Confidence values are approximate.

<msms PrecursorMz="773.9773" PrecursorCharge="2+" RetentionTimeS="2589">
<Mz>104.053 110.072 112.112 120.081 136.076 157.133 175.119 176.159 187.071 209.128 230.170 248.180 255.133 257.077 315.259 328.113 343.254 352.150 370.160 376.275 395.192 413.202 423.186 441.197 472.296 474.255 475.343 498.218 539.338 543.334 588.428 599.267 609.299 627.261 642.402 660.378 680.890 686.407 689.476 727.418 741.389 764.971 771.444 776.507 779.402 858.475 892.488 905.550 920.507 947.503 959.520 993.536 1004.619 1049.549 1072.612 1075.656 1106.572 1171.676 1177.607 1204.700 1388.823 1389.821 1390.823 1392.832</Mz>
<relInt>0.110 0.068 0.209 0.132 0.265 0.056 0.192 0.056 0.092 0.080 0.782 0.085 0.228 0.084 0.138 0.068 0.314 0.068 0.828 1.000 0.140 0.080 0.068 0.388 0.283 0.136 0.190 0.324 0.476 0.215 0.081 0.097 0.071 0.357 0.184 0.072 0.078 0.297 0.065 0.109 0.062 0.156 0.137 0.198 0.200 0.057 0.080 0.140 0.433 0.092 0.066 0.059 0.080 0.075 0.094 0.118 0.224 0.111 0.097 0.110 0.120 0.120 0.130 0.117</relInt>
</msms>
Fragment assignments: 230.170: whole tag, 315.259: a(1), 343.254: b(1), 376.275: y(1), 472.296: b(2), 475.343: y(2), 543.334: b(3), 588.428: y(3), 642.402: b(4), 689.476: y(4), 764.971: parent-H2O^2, 771.444: b(5), 776.507: y(5), 858.475: b(6), 905.550: y(6), 959.520: b(7), 1004.619: y(7), 1072.612: b(8), 1075.656: y(8), 1171.676: b(9), 1204.700: y(9)
Sequence: (tmt)-LEAVESTLVK(tmt) - secure, 99%
Theoretical neutral mass: 1545.9384 Da
Precursor error: +1.1 ppm
Bonds covered: 9 of 9
Cleavage: one end was not made by the enzyme
Order not shown by the fragments: none

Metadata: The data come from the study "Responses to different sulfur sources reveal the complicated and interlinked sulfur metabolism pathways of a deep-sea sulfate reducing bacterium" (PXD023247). Species: Oceanidesulfovibrio marinus. Sample conditions: run type: fraction series; strain: CS1; material: cells. Digestion enzyme: trypsin. Precursors were fragmented using HCD; instrument: Q Exactive Plus.